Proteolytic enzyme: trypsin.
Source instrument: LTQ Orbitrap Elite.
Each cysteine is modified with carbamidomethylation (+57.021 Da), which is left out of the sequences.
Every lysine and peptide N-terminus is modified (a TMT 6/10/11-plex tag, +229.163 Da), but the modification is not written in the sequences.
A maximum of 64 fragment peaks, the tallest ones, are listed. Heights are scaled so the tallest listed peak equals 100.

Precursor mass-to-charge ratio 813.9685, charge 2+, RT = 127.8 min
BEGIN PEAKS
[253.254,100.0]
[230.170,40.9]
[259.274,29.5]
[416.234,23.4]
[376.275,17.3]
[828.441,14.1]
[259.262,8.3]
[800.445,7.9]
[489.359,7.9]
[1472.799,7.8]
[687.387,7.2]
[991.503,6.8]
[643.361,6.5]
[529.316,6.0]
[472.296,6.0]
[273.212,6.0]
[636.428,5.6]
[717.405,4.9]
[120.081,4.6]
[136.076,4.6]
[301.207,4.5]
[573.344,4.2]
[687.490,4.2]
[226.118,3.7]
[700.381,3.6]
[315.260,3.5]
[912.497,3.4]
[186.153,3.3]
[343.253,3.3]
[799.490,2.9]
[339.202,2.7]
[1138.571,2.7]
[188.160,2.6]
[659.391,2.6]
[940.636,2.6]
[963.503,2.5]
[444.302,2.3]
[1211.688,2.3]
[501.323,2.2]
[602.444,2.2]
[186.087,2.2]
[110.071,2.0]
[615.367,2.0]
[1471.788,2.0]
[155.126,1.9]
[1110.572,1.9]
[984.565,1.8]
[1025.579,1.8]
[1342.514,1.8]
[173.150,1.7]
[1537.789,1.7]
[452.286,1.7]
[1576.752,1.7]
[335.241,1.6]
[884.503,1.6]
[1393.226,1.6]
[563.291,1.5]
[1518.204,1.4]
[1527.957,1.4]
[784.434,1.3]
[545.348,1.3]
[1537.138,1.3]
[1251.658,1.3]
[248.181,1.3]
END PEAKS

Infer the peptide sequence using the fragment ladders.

The neutral mass is 1625.922 Da for the 2+ precursor at m/z 813.9685.

y ladder, read from the C-terminal end, beginning with water plus a proton (19.018):
y1 376.275: +357.257 = K(+229.16)
y2 489.359: +113.084 = L/I
y3 636.428: +147.069 = F
y4 799.490: +163.062 = Y
y6 984.565: +185.075 = perhaps A + N, or G + Q (order unknown)
y8 1211.688: +227.123 = perhaps A + R, or L/I + N, or Q + V (order unknown)
MH+ exceeds the last y ion by 415.24, corresponding to perhaps W, or A + D, or E + G, after taking off the terminal +229.16 (order unknown)

b-ion series, N-terminus onward, starting at 1.007 (a proton):
b1 301.207: +300.200 = A with the terminal +229.16
b2 416.234: +115.027 = D
b3 529.316: +113.082 = L/I
b4 643.361: +114.045 = N
b5 700.381: +57.020 = G
b6 828.441: +128.060 = Q
b7 991.503: +163.062 = Y
b8 1138.571: +147.068 = F
b9 1251.658: +113.087 = L/I
How far from the last b ion to MH+ minus water? 357.26 = K(+229.16)

The matching sequence is ADLNGQYFLK, which has a calculated mass of 1625.918 Da. The steps do not tell L from I, so the letters chosen there are not shown by the ladders.

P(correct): 99%
Assignments: imm. F (120.081), imm. Y (136.076), intact tag (230.170), a1 (273.212), b1 (301.207), y1 (376.275), b2 (416.234), y2 (489.359), a3 (501.323), b3 (529.316), a4 (615.367), y3 (636.428), b4 (643.361), b5 (700.381), y4 (799.490), a6 (800.445), b6 (828.441), a7 (963.503), y6 (984.565), b7 (991.503), a8 (1110.572), b8 (1138.571), y8 (1211.688), b9 (1251.658)
Likely co-fragmented peptide: LETNPQLIIK/2 at m/z 814.02, with b2 (472.296), b3 (573.344), y3 (602.444), b4 (687.387), b5 (784.434), b6 (912.497), y6 (940.636), b7 (1025.579)